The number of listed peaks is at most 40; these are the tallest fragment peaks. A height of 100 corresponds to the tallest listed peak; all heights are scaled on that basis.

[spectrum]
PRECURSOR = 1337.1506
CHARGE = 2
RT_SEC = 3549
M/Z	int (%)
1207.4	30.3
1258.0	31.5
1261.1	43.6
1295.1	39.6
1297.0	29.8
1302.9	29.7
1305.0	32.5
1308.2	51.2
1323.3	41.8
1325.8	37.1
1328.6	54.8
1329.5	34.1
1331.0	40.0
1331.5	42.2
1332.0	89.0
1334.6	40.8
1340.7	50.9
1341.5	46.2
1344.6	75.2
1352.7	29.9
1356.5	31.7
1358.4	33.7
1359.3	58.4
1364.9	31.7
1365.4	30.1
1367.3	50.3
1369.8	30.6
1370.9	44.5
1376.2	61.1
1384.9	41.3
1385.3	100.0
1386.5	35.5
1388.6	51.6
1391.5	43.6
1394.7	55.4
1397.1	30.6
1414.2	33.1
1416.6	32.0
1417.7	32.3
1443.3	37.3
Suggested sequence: TILDEAAMNLFQLGDSAYGGFGSAPK
Confidence in the match: 60%
Could also be: another sequence or form 40%
Precursor neutral mass: 2672.287 Da
Interpreted peaks: nothing assigned

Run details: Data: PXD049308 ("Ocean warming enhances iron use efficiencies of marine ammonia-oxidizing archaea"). Source species: Nitrosopumilus maritimus SCM1. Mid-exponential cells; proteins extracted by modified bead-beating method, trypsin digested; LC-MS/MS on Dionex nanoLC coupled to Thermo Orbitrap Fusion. Recorded for this sample: strain: SCM1; material: whole cells; medium: trace metal clean medium with 1 mM ammonia. Proteolysis was carried out with trypsin. Tandem mass spectra were obtained on Orbitrap Fusion. The fragment scans are low resolution (about ±0.5 m/z).